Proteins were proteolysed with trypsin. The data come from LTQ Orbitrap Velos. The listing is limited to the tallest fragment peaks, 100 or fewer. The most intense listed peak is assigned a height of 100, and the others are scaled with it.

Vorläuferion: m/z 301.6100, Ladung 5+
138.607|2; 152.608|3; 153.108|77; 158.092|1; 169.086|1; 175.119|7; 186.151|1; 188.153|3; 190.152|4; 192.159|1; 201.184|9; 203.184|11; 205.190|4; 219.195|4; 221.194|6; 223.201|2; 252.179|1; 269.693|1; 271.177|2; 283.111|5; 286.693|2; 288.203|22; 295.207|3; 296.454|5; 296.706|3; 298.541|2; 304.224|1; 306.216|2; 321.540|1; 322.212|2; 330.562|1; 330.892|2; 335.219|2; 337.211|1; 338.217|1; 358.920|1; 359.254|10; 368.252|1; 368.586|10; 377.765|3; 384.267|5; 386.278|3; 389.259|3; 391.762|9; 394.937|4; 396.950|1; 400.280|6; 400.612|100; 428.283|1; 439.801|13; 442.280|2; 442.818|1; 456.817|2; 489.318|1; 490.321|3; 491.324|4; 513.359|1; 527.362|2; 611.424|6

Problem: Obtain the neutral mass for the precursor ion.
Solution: Using (m/z − 1.00728) × 5, the mass is 1503.014 Da.

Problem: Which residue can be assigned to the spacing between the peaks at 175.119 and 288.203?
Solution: Subtraction gives 113.084, which matches the residue mass of leucine or isoleucine (L/I) (113.084).

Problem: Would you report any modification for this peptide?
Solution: Yep: an iTRAQ 8-plex tag on the N-terminus and an iTRAQ 8-plex tag on K1.

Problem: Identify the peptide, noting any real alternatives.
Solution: [iTRAQ8plex]-K[iTRAQ8plex]RPLILR
ID confidence: secure, 99%

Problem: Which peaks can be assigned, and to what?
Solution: 158.092: y(1)-NH3 | 175.119: y(1) | 271.177: y(2)-NH3 | 288.203: y(2) | 298.541: b(2)+++ | 306.216: y(5)++ | 330.892: b(3)+++ | 368.586: b(4)+++ | 384.267: y(6)++ | 611.424: y(5)

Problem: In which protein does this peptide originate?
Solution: 60S ribosomal protein L3 (PHATR_13361, B5Y405), residues 333 to 339.

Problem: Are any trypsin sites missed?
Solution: 1, on the C-terminal side of K1.

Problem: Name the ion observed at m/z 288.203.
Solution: m/z 288.203 corresponds to y(2), i.e. the last 2 residues (LR), charge 1+.